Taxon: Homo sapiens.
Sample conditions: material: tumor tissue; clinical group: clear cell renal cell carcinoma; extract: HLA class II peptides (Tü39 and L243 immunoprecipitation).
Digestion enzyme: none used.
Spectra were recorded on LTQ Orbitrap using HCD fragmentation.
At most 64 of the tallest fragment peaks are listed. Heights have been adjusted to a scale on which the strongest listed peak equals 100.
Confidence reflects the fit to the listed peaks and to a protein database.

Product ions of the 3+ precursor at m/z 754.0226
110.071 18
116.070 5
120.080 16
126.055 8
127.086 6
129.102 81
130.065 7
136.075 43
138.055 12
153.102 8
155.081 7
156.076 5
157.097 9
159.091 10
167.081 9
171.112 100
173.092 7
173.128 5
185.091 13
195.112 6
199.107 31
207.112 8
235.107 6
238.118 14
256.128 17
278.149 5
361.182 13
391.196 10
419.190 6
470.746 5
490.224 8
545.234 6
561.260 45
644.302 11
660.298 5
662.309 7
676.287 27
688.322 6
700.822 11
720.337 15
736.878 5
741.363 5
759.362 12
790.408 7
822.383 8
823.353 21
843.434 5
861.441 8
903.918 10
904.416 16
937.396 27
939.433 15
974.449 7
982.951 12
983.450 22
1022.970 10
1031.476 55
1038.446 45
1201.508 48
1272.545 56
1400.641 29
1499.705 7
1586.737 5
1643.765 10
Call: TPPSAYGSVKAYTNFDAERDA
Conf.: 0.99
PTMs: none | Formula: C99H146N26O35 | Backbone bonds with an ion: 18 of 20 | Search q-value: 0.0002 | Observed mass: 2259.046 Da | Stretches of unproven order: R19-A21
Assigned peaks:
| m/z | ion |
|---|---|
| 361.18 | y3 |
| 490.22 | y4 |
| 561.26 | y5 |
| 676.29 | y6 |
| 823.35 | y7 |
| 937.40 | y8 |
| 1038.45 | y9 |
| 1201.51 | y10 |
| 1272.55 | y11 |
| 1400.64 | y12 |
| 700.82 | y12^2 |
| 1499.71 | y13 |
| 1586.74 | y14 |
| 1643.77 | y15 |
| 822.38 | y15^2 |
| 903.92 | y16^2 |
| 939.43 | y17^2 |
| 982.95 | y18^2 |
| 1031.48 | y19^2 |
| 720.34 | y20^3 |
| 199.11 | b2 |
| 1022.97 | y19-NH3^2 |
| 278.15 | b3-H2O |
| 171.11 | a2 |
| 157.10 | internal PS-CO |
| 167.08 | internal PS-H2O |
| 185.09 | internal PS |
| 195.11 | internal PP |
| 207.11 | internal AY-CO |
| 235.11 | internal AY |
| 238.12 | internal PSA-H2O |
| 256.13 | internal PSA |
| 419.19 | internal PSAY |
| 120.08 | Imm-F |
| 136.08 | Imm-Y |
| 904.42 | y16^2 iso1 |
| 983.45 | y18^2 iso1 |